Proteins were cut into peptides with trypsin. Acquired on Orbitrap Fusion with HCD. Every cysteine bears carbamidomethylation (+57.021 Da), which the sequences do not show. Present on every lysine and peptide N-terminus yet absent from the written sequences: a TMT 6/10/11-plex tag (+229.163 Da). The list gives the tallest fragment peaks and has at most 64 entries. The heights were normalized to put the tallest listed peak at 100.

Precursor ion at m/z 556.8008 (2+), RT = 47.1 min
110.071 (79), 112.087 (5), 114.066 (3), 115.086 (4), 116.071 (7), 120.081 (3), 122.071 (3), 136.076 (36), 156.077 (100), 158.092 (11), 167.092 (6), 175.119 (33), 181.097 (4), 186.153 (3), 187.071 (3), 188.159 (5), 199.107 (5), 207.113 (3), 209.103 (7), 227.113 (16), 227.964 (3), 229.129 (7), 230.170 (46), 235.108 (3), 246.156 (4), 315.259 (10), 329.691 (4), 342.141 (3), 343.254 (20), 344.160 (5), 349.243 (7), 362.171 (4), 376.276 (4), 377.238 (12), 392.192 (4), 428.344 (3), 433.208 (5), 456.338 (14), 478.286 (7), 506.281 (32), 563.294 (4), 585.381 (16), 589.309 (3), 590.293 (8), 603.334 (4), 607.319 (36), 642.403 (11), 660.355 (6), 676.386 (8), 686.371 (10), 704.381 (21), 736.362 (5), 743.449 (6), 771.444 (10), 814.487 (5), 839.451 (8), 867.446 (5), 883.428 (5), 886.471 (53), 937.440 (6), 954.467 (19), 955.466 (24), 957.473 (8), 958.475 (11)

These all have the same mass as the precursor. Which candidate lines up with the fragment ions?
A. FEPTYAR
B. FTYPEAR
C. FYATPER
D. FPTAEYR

FEPTYAR, option A. How many b and y ions does each candidate match? 9 for A, 6 for B, 3 for C and 3 for D.

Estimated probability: 99%
Assignments: 112.09 is immonium R-NH3, 120.08 is immonium F, 136.08 is immonium Y, 158.09 is y1-NH3, 175.12 is y1, 229.13 is y2-NH3, 230.17 is tag ion, 246.16 is y2, 344.16 is internal PTY-H2O, 349.24 is a1, 362.17 is internal PTY, 377.24 is b1, 392.19 is y3-NH3, 433.21 is internal PTYA, 478.29 is a2, 506.28 is b2, 589.31 is y5-H2O, 590.29 is y5-NH3, 603.33 is b3, 607.32 is y5, 676.39 is a4, 686.37 is b4-H2O, 704.38 is b4, 736.36 is y6, 839.45 is a5, 867.45 is b5